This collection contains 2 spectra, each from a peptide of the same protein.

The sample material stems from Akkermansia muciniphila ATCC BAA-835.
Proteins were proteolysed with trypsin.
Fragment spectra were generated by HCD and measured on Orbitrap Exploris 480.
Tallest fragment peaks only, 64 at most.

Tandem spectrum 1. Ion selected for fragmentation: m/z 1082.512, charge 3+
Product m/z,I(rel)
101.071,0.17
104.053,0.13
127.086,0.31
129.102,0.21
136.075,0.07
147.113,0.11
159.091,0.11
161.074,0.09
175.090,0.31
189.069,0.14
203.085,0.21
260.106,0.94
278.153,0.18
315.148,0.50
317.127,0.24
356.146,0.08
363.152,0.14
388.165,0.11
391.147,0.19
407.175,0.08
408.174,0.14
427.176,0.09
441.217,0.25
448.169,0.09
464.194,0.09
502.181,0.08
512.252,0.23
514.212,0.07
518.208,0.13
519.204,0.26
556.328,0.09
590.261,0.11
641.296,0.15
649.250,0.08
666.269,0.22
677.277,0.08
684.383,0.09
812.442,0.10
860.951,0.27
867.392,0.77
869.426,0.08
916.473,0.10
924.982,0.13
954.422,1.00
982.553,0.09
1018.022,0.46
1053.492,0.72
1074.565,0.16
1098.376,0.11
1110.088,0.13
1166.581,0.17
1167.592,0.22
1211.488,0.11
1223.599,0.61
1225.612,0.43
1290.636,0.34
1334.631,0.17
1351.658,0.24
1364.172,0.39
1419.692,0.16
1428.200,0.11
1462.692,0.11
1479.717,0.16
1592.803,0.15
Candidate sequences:
1. AMGMQFMDDAIWQKLQQGIVSPEEAYMK - 99%
Matched peaks: 101.071: Imm-Q, 104.053: Imm-M, 129.102: y1-18, 136.075: Imm-Y, 147.113: y1, 159.091: Imm-W, 161.074: internal MG-28, 175.090: a2, 189.069: internal MG, 203.085: b2, 260.106: b3, 278.153: y2, 315.148: internal WQ, 317.127: internal GMQ, 356.146: internal PEE, 363.152: a4, 391.147: b4, 407.175: internal MQF, 441.217: y3, 448.169: internal MGMQ, 464.194: internal GMQF, 502.181: b5-17, 512.252: y4, 519.204: b5, 556.328: internal IWQK, 641.296: y5, 649.250: b6-17, 666.269: b6, 860.951: y15^2, 867.392: y7, 916.473: y16-17^2, 924.982: y16^2, 954.422: y8, 1018.022: y17^2, 1053.492: y9, 1074.565: y18^2, 1110.088: y19^2, 1166.581: y10, 1167.592: y20^2, 1211.488: b11, 1223.599: y11, 1290.636: y22^2, 1334.631: y12-17, 1351.658: y12, 1364.172: y23^2, 1419.692: y24-17^2, 1428.200: y24^2, 1462.692: y13-17, 1479.717: y13, 1592.803: y14

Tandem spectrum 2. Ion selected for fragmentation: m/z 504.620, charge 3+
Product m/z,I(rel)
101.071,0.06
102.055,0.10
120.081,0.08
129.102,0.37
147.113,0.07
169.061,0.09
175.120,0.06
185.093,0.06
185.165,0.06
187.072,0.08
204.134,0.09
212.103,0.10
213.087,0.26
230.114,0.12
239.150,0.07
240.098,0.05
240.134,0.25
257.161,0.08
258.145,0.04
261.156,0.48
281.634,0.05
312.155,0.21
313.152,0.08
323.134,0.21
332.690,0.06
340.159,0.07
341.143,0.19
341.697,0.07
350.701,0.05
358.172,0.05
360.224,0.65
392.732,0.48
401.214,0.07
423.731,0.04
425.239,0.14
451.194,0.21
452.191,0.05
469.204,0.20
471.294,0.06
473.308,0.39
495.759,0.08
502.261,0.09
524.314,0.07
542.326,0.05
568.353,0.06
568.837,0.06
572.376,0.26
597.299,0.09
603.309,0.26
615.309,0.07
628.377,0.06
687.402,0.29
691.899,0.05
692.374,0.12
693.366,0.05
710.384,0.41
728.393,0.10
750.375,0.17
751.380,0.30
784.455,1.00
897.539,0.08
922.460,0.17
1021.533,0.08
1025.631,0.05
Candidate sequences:
1. EGATQKIPDVIVGGK - 99%
Matched peaks: 101.071: Imm-Q, 102.055: a1, 129.102: y1-18, 147.113: y1, 169.061: b2-18, 185.093: internal PD-28, 187.072: b2, 204.134: y2, 213.087: internal PD, 230.114: a3, 240.098: b3-18, 257.161: internal QK, 261.156: y3, 312.155: internal PDV, 341.143: b4-18, 358.172: internal GATQ, 360.224: y4, 392.732: y8^2, 425.239: internal IPDV, 469.204: b5-18, 471.294: internal TQKI, 473.308: y5, 568.837: y11-17^2, 572.376: y6, 597.299: b6-18, 615.309: b6, 687.402: y7, 691.899: y14^2, 710.384: b7-18, 728.393: b7, 784.455: y8, 897.539: y9, 922.460: b9-18, 1021.533: b10-18, 1025.631: y10
Another precursor seems to contribute: GSLFTTPER, charge 2, m/z 504.26; its peaks: 175.120: y1, 258.145: b3, 401.214: y3, 502.261: y4, 603.309: y5, 750.375: y6

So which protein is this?
Twitching motility protein (Amuc_0166, B2ULW6).

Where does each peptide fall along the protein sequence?
EGATQKIPDVIVGGK (297-311), AMGMQFMDDAIWQKLQQGIVSPEEAYMK (312-339).

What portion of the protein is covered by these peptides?
The peptides include 43 of the 364 residues of the protein (12%).